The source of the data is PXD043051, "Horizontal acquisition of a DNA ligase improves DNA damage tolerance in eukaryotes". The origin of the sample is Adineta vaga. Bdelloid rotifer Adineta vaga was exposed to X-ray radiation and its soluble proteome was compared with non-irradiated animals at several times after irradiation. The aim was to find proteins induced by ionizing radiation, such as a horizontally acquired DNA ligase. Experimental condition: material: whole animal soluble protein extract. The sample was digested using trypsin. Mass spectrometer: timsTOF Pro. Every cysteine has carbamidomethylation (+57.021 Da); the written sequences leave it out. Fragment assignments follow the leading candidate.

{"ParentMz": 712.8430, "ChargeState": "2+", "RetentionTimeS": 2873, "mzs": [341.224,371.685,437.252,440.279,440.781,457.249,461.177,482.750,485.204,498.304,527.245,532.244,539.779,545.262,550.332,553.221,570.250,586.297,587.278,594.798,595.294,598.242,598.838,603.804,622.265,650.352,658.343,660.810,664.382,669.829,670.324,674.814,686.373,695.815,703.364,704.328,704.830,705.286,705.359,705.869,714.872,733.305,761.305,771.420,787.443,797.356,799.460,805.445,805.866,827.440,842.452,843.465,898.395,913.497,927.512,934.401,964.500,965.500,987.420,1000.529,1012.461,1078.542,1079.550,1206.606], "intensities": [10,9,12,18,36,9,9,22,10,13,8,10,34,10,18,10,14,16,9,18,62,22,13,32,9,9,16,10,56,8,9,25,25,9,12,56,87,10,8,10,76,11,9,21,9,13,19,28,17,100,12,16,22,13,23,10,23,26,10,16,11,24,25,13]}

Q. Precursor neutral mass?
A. The value is 1423.671 Da, the product of (m/z − 1.00728) and 2.

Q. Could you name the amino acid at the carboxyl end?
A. It is arginine (R).

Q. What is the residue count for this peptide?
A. Length: 11 residues.

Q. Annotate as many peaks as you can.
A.
- y3, 437.252
- b4, 461.177
- y7++, 482.750
- y8++, 539.779
- y4, 550.332
- y9-NH3++, 595.294
- b5, 598.242
- y9++, 603.804
- y10-NH3++, 660.810
- y5, 664.382
- p-NH3++, 704.328
- p-NH3++ iso1, 704.830
- a6, 733.305
- b6, 761.305
- y6, 827.440
- y7, 964.500
- y7 iso1, 965.500
- y8, 1078.542
- y8 iso1, 1079.550
- y9, 1206.606

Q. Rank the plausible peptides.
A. SMQNHYNLVYR
Confidence in the match: 0.99

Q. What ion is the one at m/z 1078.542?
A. The annotation at m/z 1078.542 is y8, which stands for the last 8 residues (NHYNLVYR), charge 1+.

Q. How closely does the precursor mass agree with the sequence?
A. m/z (calc) = 712.8406; error = +3.4 ppm.